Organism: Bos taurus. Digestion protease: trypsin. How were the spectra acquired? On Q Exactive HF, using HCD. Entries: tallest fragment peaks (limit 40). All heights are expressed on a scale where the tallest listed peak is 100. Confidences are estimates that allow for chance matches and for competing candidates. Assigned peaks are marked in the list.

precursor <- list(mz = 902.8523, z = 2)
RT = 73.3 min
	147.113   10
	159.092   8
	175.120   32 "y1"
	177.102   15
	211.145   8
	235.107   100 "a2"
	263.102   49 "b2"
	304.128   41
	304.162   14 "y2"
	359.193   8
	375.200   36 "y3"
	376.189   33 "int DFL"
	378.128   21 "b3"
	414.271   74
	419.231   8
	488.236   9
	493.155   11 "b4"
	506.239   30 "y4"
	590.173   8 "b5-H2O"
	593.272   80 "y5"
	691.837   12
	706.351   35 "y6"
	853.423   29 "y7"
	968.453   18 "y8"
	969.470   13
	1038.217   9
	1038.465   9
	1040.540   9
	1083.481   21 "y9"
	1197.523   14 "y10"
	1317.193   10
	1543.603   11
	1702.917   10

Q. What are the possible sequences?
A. DFDDDNDDFLSMAER, very high, 99%

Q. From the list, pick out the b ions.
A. b2, b3 and b4.

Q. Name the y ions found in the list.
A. y1, y2, y3, y4, y5, y6, y7, y8, y9 and y10.

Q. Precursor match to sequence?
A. The error is +0.4 ppm relative to the theoretical m/z of 902.8520.

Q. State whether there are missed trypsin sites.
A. No, none.